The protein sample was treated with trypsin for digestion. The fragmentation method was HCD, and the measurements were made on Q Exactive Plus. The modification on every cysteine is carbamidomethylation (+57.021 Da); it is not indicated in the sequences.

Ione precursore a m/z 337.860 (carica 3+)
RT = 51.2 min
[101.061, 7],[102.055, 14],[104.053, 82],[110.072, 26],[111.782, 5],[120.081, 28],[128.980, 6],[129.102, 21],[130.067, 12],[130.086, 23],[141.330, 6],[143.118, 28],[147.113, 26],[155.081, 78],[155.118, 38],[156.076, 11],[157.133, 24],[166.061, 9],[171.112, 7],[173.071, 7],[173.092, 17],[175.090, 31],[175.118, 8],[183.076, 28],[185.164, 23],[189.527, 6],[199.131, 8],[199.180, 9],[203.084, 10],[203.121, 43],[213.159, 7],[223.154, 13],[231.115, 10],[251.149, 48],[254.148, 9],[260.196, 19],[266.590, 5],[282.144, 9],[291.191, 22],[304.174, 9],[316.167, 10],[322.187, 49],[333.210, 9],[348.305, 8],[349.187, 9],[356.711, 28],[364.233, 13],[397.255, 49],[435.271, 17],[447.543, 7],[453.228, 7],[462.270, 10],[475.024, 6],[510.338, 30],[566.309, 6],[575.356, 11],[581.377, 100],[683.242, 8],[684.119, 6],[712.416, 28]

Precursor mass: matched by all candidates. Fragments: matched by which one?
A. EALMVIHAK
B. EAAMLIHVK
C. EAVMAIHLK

Which one? C, EAVMAIHLK. Matched b and y ions by option: 1 for A, 1 for B and 9 for C.

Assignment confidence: 99%
Marked peaks: a1 at 102.055 | imm. M at 104.053 | imm. H at 110.072 | y1-H2O at 129.102 | y1-NH3 at 130.086 | int. AV-CO at 143.118 | y1 at 147.113 | int. AV at 171.112 | a2 at 173.092 | int. MA-CO at 175.090 | b2-H2O at 183.076 | y3^2 at 199.131 | int. MA at 203.084 | int. VM-CO at 203.121 | int. IH-CO at 223.154 | int. VM at 231.115 | int. IH at 251.149 | y2 at 260.196 | b3-H2O at 282.144 | y5^2 at 291.191 | int. MAI at 316.167 | int. AIH at 322.187 | y6^2 at 356.711 | int. IHL at 364.233 | y3 at 397.255 | int. AIHL at 435.271 | int. MAIH at 453.228 | y4 at 510.338 | y5 at 581.377 | y6 at 712.416